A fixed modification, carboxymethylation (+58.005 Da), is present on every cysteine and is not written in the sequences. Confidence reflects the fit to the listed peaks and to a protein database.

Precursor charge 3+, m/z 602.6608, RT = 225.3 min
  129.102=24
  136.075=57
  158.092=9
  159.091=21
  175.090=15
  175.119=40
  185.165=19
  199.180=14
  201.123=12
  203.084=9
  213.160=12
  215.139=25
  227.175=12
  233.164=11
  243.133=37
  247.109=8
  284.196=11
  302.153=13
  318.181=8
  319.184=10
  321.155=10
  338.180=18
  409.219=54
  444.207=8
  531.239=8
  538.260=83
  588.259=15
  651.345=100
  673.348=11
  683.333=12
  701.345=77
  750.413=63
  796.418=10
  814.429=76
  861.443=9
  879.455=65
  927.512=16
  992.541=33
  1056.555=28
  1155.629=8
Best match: KETGN(deam)GIILEVLEAYR [95%]
Modifications: deamidation on N5; Elemental formula: C80H132N20O27; Monoisotopic mass: 1804.9571 Da; Bonds covered: 11 of 15; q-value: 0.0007; From protein: Protein piccolo (PCLO, F7GR19); Species: Callithrix jacchus; Observed mass: 1804.961 Da
Interpreted peaks: 175.12 = y(1), 338.18 = y(2), 409.22 = y(3), 538.26 = y(4), 651.35 = y(5), 750.41 = y(6), 879.46 = y(7), 992.54 = y(8), 531.24 = b(5), 588.26 = b(6), 701.35 = b(7), 814.43 = b(8), 927.51 = b(9), 1056.56 = b(10), 1155.63 = b(11), 158.09 = y(1)-NH3, 321.16 = y(2)-NH3, 861.44 = y(7)-H2O, 683.33 = b(7)-H2O, 796.42 = b(8)-H2O, 673.35 = a(7), 185.17 = VL-CO internal, 199.18 = II-CO internal, 213.16 = VL internal, 215.14 = LE-CO internal, 227.18 = II internal, 243.13 = LE internal, 284.20 = GII internal, 136.08 = imm. Y

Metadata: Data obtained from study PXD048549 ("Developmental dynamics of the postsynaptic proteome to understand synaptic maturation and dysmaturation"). The study covers Callithrix jacchus and Mus musculus. The sample: health: normal; time: adult; extract: postsynaptic density fraction. The protease here was trypsin. Fragmentation: HCD; instrument: Q Exactive HF-X.